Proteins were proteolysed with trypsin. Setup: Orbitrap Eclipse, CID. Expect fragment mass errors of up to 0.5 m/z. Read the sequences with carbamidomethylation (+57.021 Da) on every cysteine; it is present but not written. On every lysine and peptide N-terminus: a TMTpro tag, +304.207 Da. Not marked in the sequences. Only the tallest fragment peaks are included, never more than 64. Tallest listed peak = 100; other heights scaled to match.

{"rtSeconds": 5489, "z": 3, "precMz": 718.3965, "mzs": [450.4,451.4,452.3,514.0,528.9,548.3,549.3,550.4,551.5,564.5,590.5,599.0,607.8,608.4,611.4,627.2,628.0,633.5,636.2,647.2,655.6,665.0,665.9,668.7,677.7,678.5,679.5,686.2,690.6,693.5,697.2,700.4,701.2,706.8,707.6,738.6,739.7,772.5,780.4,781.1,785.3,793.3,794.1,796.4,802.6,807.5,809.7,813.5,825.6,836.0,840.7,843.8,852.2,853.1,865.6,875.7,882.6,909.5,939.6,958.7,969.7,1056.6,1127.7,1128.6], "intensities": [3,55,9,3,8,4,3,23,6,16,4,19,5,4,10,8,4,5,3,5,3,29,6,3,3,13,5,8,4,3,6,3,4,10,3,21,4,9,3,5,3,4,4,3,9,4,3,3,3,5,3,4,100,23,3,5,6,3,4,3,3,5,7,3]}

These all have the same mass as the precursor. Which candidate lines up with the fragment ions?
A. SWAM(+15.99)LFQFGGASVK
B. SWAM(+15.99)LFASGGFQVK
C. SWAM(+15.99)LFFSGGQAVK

The answer is B. Matched fragment ions of the b and y series: 8 for A, 12 for B and 7 for C.

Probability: 98%
Fragment annotation: 451.4 (y1+), 452.3 (y1+ M+1), 550.4 (y2+), 551.5 (y2+ M+1), 564.5 (b7++), 599.0 (b8-H2O++), 665.0 (b10++), 678.5 (y3+), 738.6 (b11++), 796.4 (b4+), 802.6 (b12++), 825.6 (y4+), 852.2 (b13++), 882.6 (y5+), 909.5 (b5+), 939.6 (y6+), 1056.6 (b6+), 1127.7 (b7+), 1128.6 (b7+ M+1)